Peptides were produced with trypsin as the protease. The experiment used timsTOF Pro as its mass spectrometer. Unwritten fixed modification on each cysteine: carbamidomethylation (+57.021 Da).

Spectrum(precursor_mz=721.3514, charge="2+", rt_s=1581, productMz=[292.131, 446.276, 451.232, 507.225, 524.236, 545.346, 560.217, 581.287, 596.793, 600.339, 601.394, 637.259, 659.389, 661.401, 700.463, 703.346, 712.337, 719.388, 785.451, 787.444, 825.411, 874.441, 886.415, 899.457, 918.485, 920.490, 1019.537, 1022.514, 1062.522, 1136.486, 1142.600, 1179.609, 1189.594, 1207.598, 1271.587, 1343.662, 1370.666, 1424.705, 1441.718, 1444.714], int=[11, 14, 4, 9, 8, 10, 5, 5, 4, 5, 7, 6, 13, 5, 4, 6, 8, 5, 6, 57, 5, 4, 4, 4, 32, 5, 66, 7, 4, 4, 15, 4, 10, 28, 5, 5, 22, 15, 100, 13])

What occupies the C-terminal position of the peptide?
Arginine [R].

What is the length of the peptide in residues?
13 residues in total.

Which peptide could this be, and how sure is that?
1. AYGMTMQNVASIR (prob. 0.99)

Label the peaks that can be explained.
b3	292.131
y4	446.276
y8-NH3++	451.232
y5	545.346
b6-H2O	637.259
y6	659.389
y7	787.444
y8	918.485
y9	1019.537
b11-H2O	1136.486
y11-H2O	1189.594
y11	1207.598
y12	1370.666

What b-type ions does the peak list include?
b3.

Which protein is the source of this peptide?
Galactonolactone dehydrogenase (L914_06319, W2NLF3), residues 174 to 186; the same sequence is also encoded elsewhere (other genes: 4).

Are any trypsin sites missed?
Zero.